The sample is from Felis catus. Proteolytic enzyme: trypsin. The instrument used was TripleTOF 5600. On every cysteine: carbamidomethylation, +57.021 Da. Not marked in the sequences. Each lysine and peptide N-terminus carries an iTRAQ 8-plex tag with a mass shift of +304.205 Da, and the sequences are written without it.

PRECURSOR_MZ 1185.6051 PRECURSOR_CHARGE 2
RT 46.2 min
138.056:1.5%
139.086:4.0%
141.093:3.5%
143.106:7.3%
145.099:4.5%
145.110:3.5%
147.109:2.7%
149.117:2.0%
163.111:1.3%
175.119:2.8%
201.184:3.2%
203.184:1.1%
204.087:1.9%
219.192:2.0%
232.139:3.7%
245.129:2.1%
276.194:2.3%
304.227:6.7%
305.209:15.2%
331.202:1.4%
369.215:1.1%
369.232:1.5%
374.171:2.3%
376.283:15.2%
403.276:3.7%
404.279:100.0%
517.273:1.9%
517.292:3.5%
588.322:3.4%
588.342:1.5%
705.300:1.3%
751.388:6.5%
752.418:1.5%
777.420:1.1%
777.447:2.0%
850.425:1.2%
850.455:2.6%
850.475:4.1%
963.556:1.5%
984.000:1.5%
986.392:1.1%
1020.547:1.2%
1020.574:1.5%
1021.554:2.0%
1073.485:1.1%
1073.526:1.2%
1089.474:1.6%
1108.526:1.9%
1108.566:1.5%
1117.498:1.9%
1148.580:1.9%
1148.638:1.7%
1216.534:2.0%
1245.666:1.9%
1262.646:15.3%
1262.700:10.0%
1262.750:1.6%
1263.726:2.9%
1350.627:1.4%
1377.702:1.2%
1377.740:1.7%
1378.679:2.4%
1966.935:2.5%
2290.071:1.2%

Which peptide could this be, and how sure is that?
VPFESEDNQGIVYAWVGR, probability 99%

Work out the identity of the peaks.
175.12 y1, 232.14 y2, 245.13 internal-PF, 374.17 internal-PFE, 376.28 a1, 404.28 b1, 517.29 y4, 588.32 y5, 751.39 y6, 777.45 b4, 850.46 y7, 963.56 y8, 1020.57 y9, 1108.57 b7, 1148.64 y10, 1262.65 y11, 1350.63 b9, 1377.70 y12, 1966.94 y17

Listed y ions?
y1, y2, y4, y5, y6, y7, y8, y9, y10, y11, y12 and y17.